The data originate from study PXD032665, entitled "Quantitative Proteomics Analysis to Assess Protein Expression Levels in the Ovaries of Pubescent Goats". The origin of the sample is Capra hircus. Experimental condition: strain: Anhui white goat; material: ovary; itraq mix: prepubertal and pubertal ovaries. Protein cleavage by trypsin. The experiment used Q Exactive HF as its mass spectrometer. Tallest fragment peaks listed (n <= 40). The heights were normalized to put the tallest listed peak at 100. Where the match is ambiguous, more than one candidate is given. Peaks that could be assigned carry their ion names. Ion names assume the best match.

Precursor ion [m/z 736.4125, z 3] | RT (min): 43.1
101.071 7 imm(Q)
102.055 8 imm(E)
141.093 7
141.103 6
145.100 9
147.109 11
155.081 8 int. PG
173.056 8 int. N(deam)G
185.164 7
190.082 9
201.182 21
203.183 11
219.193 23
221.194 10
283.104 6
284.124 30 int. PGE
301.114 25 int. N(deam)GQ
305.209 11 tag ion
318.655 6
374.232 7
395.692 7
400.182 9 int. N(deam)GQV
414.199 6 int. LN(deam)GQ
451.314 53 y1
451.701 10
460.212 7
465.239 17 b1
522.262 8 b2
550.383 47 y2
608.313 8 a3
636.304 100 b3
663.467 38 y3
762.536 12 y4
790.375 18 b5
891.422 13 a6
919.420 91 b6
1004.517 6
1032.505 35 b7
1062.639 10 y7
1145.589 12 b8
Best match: (itraq8)-C(cam)GNPGELLN(deam)GQVIVK(itraq8)
Estimated probability: 95%
Could also be: none
Formula: C82[13C]14H163N25[15N]2O29S
Precursor error: -3.8 ppm
Bond coverage: 11 of 14
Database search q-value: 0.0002
Neutral mass: 2206.216 Da
Order not shown by the fragments: P4-G5, N9-Q11